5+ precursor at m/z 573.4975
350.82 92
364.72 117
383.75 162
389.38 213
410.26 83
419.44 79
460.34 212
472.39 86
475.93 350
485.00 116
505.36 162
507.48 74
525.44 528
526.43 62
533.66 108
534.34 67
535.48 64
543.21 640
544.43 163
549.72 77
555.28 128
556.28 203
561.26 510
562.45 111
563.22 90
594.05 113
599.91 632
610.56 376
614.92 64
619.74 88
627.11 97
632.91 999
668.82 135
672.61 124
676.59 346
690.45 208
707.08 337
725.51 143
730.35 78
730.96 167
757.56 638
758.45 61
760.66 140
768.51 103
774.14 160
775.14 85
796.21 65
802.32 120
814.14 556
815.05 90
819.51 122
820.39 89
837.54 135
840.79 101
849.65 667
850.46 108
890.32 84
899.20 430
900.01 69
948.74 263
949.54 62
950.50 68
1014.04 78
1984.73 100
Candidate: SRVEANADDQIAKDLAVVMFETATLR [99%]
Modified residues: none
Elemental formula: C122H203N35O42S
Measured neutral mass: 2862.451 Da
Order not shown by the fragments: S1-E4, A5-A7, D8-D14, T24-R26
What each peak is: 389.38 y_3, 460.34 y_4, 561.26 y_5, 690.45 y_6, 837.54 y_7, 419.44 y_7 2+, 485.00 y_8 2+, 534.34 y_9 2+, 619.74 y_11 2+, 472.39 b_4, 364.72 b_7 2+, 757.56 b_14 2+, 505.36 b_14 3+, 814.14 b_15 2+, 849.65 b_16 2+, 899.20 b_17 2+, 599.91 b_17 3+, 948.74 b_18 2+, 632.91 b_18 3+, 1014.04 b_19 2+, 676.59 b_19 3+, 802.32 b_22 3+, 819.51 y_7-H2O, 950.50 y_8-H2O, 525.44 b_5-H2O, 543.21 b_5 or b_15 3+, 768.51 b_21 3+ or y_21-H2O 3+, 526.43 b_5-H2O iso1, 562.45 y_5 iso1

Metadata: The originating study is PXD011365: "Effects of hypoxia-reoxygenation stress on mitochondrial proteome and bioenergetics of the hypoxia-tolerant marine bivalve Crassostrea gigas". Sample species: Magallana gigas. Proteolysis was carried out with trypsin. Low-resolution MS/MS; allow 0.5 m/z on fragment masses.